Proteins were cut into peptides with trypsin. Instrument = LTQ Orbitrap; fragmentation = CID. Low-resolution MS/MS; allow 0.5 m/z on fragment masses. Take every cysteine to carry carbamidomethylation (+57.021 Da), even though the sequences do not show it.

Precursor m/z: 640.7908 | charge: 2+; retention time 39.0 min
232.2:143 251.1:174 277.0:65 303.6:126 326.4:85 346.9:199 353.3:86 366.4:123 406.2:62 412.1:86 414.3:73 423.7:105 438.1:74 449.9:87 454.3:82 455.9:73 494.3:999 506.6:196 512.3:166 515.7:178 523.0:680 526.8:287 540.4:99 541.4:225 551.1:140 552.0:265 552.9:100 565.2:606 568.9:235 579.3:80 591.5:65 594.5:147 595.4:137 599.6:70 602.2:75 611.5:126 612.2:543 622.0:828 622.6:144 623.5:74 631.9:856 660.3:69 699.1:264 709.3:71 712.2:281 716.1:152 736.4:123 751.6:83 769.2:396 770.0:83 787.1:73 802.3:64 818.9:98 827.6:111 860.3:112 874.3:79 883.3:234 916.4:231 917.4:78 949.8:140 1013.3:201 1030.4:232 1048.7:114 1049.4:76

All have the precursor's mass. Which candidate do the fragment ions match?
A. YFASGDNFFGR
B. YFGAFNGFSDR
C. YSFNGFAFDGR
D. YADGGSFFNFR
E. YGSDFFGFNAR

C.

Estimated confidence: secure
Fragment annotation:
y2: 232.2
b2: 251.1
y3: 346.9
y4: 494.3
b4: 512.3
y9(2+): 515.7
b5-H2O: 551.1
y5: 565.2
parent-H2O(2+): 631.9
y6: 712.2
b6: 716.1
y7: 769.2
b7: 787.1
y8: 883.3
b8-H2O: 916.4
y9: 1030.4
b9: 1049.4